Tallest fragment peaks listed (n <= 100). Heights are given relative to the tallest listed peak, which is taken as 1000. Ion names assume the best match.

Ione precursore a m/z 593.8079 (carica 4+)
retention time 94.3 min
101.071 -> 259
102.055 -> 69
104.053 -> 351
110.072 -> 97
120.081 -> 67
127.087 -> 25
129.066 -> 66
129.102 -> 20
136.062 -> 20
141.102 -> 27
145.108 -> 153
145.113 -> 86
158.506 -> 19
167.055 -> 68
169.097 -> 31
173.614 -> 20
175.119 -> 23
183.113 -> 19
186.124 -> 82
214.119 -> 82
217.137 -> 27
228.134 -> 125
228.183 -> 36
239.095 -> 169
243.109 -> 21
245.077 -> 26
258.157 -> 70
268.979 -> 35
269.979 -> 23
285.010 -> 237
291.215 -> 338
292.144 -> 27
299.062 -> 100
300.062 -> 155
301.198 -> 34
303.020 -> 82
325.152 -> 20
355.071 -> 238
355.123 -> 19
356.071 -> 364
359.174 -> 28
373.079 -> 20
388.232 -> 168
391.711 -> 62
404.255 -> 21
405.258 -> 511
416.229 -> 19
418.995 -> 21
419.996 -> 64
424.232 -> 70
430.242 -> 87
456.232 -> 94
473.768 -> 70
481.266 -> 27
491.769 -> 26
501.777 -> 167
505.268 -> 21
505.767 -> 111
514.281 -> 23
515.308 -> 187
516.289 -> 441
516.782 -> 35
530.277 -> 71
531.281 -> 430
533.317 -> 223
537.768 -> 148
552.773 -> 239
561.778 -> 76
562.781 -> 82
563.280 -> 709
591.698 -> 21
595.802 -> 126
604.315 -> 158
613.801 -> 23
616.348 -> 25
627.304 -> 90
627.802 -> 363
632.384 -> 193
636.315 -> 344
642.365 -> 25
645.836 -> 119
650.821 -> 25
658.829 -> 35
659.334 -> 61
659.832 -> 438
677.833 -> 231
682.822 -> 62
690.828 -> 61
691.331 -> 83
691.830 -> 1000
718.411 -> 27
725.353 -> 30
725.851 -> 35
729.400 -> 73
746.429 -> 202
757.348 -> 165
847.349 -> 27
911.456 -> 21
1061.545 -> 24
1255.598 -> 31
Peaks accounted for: 101.071: imm(Q) | 102.055: imm(E) | 104.053: imm(M) | 145.108: whole tag | 186.124: int NV-CO | 214.119: int NV | 228.134: int LN | 243.109: int QN | 245.077: int DE | 291.215: y1 | 292.144: b1 | 359.174: int MLN | 388.232: y2-NH3 | 391.711: b4 2+ | 405.258: y2 | 456.232: b5 2+ | 505.767: b6 2+ | 515.308: y3-H2O | 516.289: y3-NH3 | 533.317: y3 | 563.280: b7 2+ | 627.802: b8 2+ | 632.384: y4 | 682.822: b9-H2O 2+ | 691.830: b9 2+ | 718.411: b4-CH4SO | 729.400: y5-NH3 | 746.429: y5 | 757.348: b10 2+ | 911.456: b5
Leading candidate: (+144.10)-M(+15.99)SMK(+144.10)EVDEQMLNVQNK(+144.10)
How sure: 90%
Next best: (+144.10)-MSM(+15.99)K(+144.10)EVDEQMLNVQNK(+144.10), 5%
Formula: C90[13C]9H170N25[15N]3O32S3 | Theoretical neutral mass: 2371.1911 Da | Mass error: +4.8 ppm | Explained intensity: 51% | Backbone bonds with an ion: 13 of 15 | Precursor neutral mass: 2371.202 Da | Order taken from the database: S2-K4

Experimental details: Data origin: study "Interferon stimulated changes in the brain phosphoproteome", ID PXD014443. Sample species: Mus musculus. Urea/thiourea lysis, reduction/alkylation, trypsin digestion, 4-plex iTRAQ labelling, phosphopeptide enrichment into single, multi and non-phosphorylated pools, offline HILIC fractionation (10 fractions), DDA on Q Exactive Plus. The sample: material: primary astrocytes; extract: singly phosphorylated peptides; fraction: 2. The enzyme used for digestion was trypsin.